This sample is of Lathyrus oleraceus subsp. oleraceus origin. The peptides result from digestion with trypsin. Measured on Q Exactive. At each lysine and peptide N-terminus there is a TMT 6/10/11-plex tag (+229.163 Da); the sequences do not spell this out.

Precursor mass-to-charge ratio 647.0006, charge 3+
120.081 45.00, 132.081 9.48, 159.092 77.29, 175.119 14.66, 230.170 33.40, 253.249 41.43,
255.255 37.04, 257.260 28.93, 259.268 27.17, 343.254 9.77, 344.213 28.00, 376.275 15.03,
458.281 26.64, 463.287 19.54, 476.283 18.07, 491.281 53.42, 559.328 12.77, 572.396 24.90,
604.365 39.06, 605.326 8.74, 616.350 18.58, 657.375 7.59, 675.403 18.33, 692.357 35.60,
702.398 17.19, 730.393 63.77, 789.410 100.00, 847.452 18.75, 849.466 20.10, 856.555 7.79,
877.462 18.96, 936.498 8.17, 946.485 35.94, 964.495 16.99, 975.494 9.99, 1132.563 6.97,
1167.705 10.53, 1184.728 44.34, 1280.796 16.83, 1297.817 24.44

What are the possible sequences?
1. LDTGNFSWPSETVTR: secure

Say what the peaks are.
175.119 -> y1, 476.283 -> y4, 605.326 -> y5, 692.357 -> y6, 789.410 -> y7, 975.494 -> y8, 343.254 -> b1, 458.281 -> b2, 559.328 -> b3, 616.350 -> b4, 730.393 -> b5, 877.462 -> b6, 964.495 -> b7, 946.485 -> b7-H2O, 1132.563 -> b8-H2O, 702.398 -> a5, 849.466 -> a6, 936.498 -> a7, 120.081 -> immonium F, 159.092 -> immonium W, 230.170 -> intact tag

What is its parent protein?
40S ribosomal protein S8 (KIW84_046117, A0A9D4XLY2, Pisum sativum), residues 61 to 75.

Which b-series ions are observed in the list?
b1, b2, b3, b4, b5, b6 and b7.

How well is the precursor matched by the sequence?
Taking 646.9968 as the calculated m/z, the error equals +5.9 ppm.